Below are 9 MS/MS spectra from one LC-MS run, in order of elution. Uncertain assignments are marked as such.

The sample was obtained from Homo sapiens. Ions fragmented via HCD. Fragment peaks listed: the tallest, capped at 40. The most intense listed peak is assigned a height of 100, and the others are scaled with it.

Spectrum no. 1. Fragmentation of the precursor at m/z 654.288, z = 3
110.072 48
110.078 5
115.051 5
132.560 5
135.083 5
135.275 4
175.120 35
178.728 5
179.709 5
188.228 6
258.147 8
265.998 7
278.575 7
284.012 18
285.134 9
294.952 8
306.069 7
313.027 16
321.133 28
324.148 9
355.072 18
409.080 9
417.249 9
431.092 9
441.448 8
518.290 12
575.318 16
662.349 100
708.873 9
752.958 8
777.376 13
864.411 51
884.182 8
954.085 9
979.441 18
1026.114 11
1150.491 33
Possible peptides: {"SNHSFHTGNDSDSGTLER": 0.99}
Theoretical neutral mass: 1959.8307 Da
Peak assignments:
110.072 48 H immonium
110.078 5 n/a
115.051 5 n/a
132.560 5 n/a
135.083 5 n/a
135.275 4 n/a
175.120 35 y1
178.728 5 n/a
179.709 5 n/a
188.228 6 n/a
258.147 8 n/a
265.998 7 n/a
278.575 7 n/a
284.012 18 n/a
285.134 9 internal-FH
294.952 8 n/a
306.069 7 n/a
313.027 16 n/a
321.133 28 b3-H2O
324.148 9 n/a
355.072 18 n/a
409.080 9 n/a
417.249 9 y3
431.092 9 n/a
441.448 8 n/a
518.290 12 y4
575.318 16 y5
662.349 100 y6
708.873 9 n/a
752.958 8 n/a
777.376 13 y7
864.411 51 y8
884.182 8 n/a
954.085 9 n/a
979.441 18 y9
1026.114 11 n/a
1150.491 33 y11

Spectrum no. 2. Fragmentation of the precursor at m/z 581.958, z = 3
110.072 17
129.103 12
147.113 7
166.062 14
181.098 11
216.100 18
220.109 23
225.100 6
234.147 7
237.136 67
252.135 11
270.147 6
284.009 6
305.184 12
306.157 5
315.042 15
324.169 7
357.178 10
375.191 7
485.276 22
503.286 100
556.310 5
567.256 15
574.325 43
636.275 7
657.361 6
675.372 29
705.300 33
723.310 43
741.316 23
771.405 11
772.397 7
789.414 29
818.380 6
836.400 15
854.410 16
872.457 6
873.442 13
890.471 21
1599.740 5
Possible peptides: {"VHSAGDSSLTNTAPTASK": 0.99}
Theoretical neutral mass: 1742.8435 Da
Peak assignments:
110.072 17 H immonium
129.103 12 y1-H2O
147.113 7 y1
166.062 14 n/a
181.098 11 n/a
216.100 18 internal-TN
220.109 23 n/a
225.100 6 internal-HS
234.147 7 y2
237.136 67 b2
252.135 11 internal-TAP-H2O
270.147 6 internal-TAP
284.009 6 n/a
305.184 12 y3
306.157 5 b3-H2O
315.042 15 n/a
324.169 7 b3
357.178 10 internal-PTAS
375.191 7 n/a
485.276 22 y5-H2O
503.286 100 y5
556.310 5 y6-H2O
567.256 15 b6
574.325 43 y6
636.275 7 b7-H2O
657.361 6 y7-H2O
675.372 29 y7
705.300 33 n/a
723.310 43 b8-H2O
741.316 23 b8
771.405 11 y8-H2O
772.397 7 y8-NH3
789.414 29 y8
818.380 6 n/a
836.400 15 b9-H2O
854.410 16 b9
872.457 6 y9-H2O
873.442 13 y9-NH3
890.471 21 y9
1599.740 5 n/a

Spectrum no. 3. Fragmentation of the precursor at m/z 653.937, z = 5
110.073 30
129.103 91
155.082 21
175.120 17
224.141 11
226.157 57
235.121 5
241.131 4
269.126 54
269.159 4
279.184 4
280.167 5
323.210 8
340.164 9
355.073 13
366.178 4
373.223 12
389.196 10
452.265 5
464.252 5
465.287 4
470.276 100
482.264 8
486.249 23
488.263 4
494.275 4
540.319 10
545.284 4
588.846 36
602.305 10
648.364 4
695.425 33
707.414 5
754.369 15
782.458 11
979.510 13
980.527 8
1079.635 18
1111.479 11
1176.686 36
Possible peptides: {"PKPGNPPPGHPGGQSSSGTSQHPPSLSPKPPTR": 0.90}
Theoretical neutral mass: 3264.6388 Da
Peak assignments:
110.073 30 H immonium
129.103 91 n/a
155.082 21 internal-PG
175.120 17 y1
224.141 11 n/a
226.157 57 b2
235.121 5 internal-HP
241.131 4 n/a
269.126 54 internal-PGN
269.159 4 n/a
279.184 4 n/a
280.167 5 n/a
323.210 8 b3
340.164 9 internal-PGGQ
355.073 13 n/a
366.178 4 internal-PGNP
373.223 12 y3
389.196 10 internal-PPGH
452.265 5 y4-H2O
464.252 5 n/a
465.287 4 n/a
470.276 100 y4
482.264 8 internal-PPSLS
486.249 23 internal-PPPGH
488.263 4 n/a
494.275 4 b5
540.319 10 y10++
545.284 4 n/a
588.846 36 y11++
602.305 10 n/a
648.364 4 y12-H2O++
695.425 33 y6
707.414 5 n/a
754.369 15 n/a
782.458 11 y7
979.510 13 b10
980.527 8 n/a
1079.635 18 y10
1111.479 11 n/a
1176.686 36 y11

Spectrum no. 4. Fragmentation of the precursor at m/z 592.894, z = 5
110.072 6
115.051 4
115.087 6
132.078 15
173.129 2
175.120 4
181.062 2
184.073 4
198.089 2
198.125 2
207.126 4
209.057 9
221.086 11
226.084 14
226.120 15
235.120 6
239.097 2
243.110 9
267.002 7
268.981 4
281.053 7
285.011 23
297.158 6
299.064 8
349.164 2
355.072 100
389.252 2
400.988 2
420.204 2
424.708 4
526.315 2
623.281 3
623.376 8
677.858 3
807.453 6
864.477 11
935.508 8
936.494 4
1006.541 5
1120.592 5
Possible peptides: {"NQPQAAAGSHQLSMGQPHNAAGPSPHTLR": 0.90}
Theoretical neutral mass: 2959.4220 Da
Peak assignments:
110.072 6 H immonium
115.051 4 n/a
115.087 6 n/a
132.078 15 n/a
173.129 2 n/a
175.120 4 y1
181.062 2 n/a
184.073 4 n/a
198.089 2 n/a
198.125 2 n/a
207.126 4 n/a
209.057 9 n/a
221.086 11 n/a
226.084 14 b2-NH3
226.120 15 internal-AGP
235.120 6 n/a
239.097 2 n/a
243.110 9 b2
267.002 7 n/a
268.981 4 n/a
281.053 7 n/a
285.011 23 n/a
297.158 6 internal-PQA
299.064 8 n/a
349.164 2 internal-PHN
355.072 100 n/a
389.252 2 y3
400.988 2 n/a
420.204 2 internal-GQPH
424.708 4 n/a
526.315 2 y4
623.281 3 n/a
623.376 8 y5
677.858 3 y13++
807.453 6 y7
864.477 11 y8
935.508 8 y9
936.494 4 n/a
1006.541 5 y10
1120.592 5 y11

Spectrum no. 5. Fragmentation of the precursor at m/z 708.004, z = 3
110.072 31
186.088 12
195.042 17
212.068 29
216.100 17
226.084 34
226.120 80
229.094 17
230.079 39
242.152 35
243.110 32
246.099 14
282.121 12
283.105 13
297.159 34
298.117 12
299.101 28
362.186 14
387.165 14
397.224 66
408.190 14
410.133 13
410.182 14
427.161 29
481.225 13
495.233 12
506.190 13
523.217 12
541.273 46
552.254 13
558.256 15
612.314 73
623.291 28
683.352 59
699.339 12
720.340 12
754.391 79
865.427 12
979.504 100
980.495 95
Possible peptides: {"NNSQ[Deamidated]IASGQNQPQAAAGSHQL": 0.75, "N[Deamidated]NSQIASGQNQPQAAAGSHQL": 0.05}
The site of the modification is ambiguous.
Peak assignments for the leading candidate:
110.072 31 H immonium
186.088 12 internal-GQ
195.042 17 n/a
212.068 29 b2-NH3
216.100 17 internal-ASG
226.084 34 n/a
226.120 80 internal-QP
229.094 17 b2
230.079 39 n/a
242.152 35 y2-H2O
243.110 32 internal-QN
246.099 14 n/a
282.121 12 internal-GSH
283.105 13 n/a
297.159 34 internal-PQA
298.117 12 b3-H2O
299.101 28 b3-NH3
362.186 14 n/a
387.165 14 internal-SGQN
397.224 66 y3
408.190 14 n/a
410.133 13 n/a
410.182 14 internal-GSHQ
427.161 29 b4-H2O
481.225 13 n/a
495.233 12 n/a
506.190 13 n/a
523.217 12 n/a
541.273 46 y5
552.254 13 n/a
558.256 15 b5
612.314 73 y6
623.291 28 n/a
683.352 59 y7
699.339 12 n/a
720.340 12 n/a
754.391 79 y8
865.427 12 y9-NH3
979.504 100 y10
980.495 95 n/a

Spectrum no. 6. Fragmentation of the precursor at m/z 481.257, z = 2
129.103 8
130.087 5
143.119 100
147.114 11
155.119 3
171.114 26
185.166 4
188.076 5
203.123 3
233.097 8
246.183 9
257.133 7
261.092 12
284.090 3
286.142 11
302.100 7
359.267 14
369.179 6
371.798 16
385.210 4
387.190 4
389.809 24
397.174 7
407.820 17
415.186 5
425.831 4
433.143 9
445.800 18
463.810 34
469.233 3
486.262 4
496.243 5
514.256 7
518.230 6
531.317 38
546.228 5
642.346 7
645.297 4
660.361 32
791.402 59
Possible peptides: {"AVMEGDLVK": 0.99}
Theoretical neutral mass: 960.4950 Da
Peak assignments:
129.103 8 y1-H2O
130.087 5 y1-NH3
143.119 100 a2
147.114 11 y1
155.119 3 n/a
171.114 26 b2
185.166 4 n/a
188.076 5 n/a
203.123 3 n/a
233.097 8 internal-ME-CO
246.183 9 y2
257.133 7 n/a
261.092 12 internal-ME
284.090 3 internal-EGD-H2O
286.142 11 internal-GDL
302.100 7 internal-EGD
359.267 14 y3
369.179 6 n/a
371.798 16 n/a
385.210 4 internal-GDLV
387.190 4 n/a
389.809 24 n/a
397.174 7 n/a
407.820 17 n/a
415.186 5 internal-EGDL
425.831 4 n/a
433.143 9 internal-MEGD
445.800 18 n/a
463.810 34 n/a
469.233 3 n/a
486.262 4 n/a
496.243 5 n/a
514.256 7 n/a
518.230 6 n/a
531.317 38 y5
546.228 5 n/a
642.346 7 y6-H2O
645.297 4 n/a
660.361 32 y6
791.402 59 y7

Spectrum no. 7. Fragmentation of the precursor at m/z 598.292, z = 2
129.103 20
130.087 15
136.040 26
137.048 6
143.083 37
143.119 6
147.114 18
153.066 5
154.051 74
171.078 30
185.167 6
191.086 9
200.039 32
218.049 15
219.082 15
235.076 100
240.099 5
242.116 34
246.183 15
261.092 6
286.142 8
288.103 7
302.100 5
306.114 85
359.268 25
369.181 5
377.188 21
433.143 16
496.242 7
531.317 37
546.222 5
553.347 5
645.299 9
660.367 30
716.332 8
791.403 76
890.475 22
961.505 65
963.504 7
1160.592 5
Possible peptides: {"SM[Oxidation]AVMEGDLVK": 0.99}
Theoretical neutral mass: 1194.5624 Da
Peak assignments:
129.103 20 y1-H2O
130.087 15 y1-NH3
136.040 26 n/a
137.048 6 n/a
143.083 37 n/a
143.119 6 n/a
147.114 18 y1
153.066 5 n/a
154.051 74 n/a
171.078 30 b2-CH4SO
185.167 6 n/a
191.086 9 internal-M[Oxidation]A-CO
200.039 32 n/a
218.049 15 n/a
219.082 15 internal-M[Oxidation]A
235.076 100 b2
240.099 5 n/a
242.116 34 b3-CH4SO
246.183 15 y2
261.092 6 internal-ME
286.142 8 internal-GDL
288.103 7 b3-H2O
302.100 5 internal-EGD
306.114 85 b3
359.268 25 y3
369.181 5 n/a
377.188 21 n/a
433.143 16 internal-MEGD
496.242 7 n/a
531.317 37 y5
546.222 5 n/a
553.347 5 n/a
645.299 9 n/a
660.367 30 y6
716.332 8 n/a
791.403 76 y7
890.475 22 y8
961.505 65 y9
963.504 7 n/a
1160.592 5 n/a

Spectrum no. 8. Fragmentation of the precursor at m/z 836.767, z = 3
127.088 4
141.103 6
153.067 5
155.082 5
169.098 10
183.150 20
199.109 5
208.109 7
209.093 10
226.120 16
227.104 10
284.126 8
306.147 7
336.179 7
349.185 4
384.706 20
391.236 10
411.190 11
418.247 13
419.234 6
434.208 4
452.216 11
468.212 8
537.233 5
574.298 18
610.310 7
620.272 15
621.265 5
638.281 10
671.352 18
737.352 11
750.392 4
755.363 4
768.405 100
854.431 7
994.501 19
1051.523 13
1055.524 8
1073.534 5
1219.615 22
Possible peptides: {"QPPLPPTDGSTVVPAGPEPPPQSSR": 0.90}
Theoretical neutral mass: 2507.2656 Da
Peak assignments:
127.088 4 internal-GP-CO
141.103 6 internal-PA-CO
153.067 5 n/a
155.082 5 internal-GP
169.098 10 internal-PA
183.150 20 n/a
199.109 5 internal-PT
208.109 7 b2-H2O
209.093 10 b2-NH3
226.120 16 b2
227.104 10 internal-PE
284.126 8 internal-GPE
306.147 7 b3-NH3
336.179 7 y6++
349.185 4 y3
384.706 20 y7++
391.236 10 n/a
411.190 11 internal-PPTD
418.247 13 b4-H2O
419.234 6 b4-NH3
434.208 4 n/a
452.216 11 internal-PAGPE
468.212 8 internal-PPTDG
537.233 5 n/a
574.298 18 y5
610.310 7 y12++
620.272 15 n/a
621.265 5 n/a
638.281 10 n/a
671.352 18 y6
737.352 11 n/a
750.392 4 y7-H2O
755.363 4 n/a
768.405 100 y7
854.431 7 n/a
994.501 19 y9
1051.523 13 y10
1055.524 8 n/a
1073.534 5 b11-H2O
1219.615 22 y12

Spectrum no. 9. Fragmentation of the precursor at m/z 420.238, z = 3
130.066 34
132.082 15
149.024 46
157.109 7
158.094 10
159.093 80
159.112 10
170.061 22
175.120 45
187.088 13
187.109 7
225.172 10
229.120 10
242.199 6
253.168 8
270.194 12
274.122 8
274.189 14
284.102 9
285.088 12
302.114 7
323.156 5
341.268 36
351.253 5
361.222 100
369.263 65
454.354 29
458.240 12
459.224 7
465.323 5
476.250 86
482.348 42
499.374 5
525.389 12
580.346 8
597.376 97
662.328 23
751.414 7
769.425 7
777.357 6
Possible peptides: {"RLVLDWDSVR": 0.99}
Theoretical neutral mass: 1257.6830 Da
Peak assignments:
130.066 34 n/a
132.082 15 n/a
149.024 46 n/a
157.109 7 y1-H2O
158.094 10 y1-NH3
159.093 80 W immonium
159.112 10 internal-SV-CO
170.061 22 n/a
175.120 45 y1
187.088 13 n/a
187.109 7 internal-SV
225.172 10 n/a
229.120 10 internal-LD
242.199 6 a2
253.168 8 b2-NH3
270.194 12 b2
274.122 8 internal-DW-CO
274.189 14 y2
284.102 9 n/a
285.088 12 n/a
302.114 7 internal-DW
323.156 5 y5-NH3++
341.268 36 a3
351.253 5 b3-H2O
361.222 100 y3
369.263 65 b3
454.354 29 a4
458.240 12 y4-H2O
459.224 7 y4-NH3
465.323 5 b4-NH3
476.250 86 y4
482.348 42 b4
499.374 5 n/a
525.389 12 n/a
580.346 8 b5-NH3
597.376 97 b5
662.328 23 y5
751.414 7 n/a
769.425 7 n/a
777.357 6 y6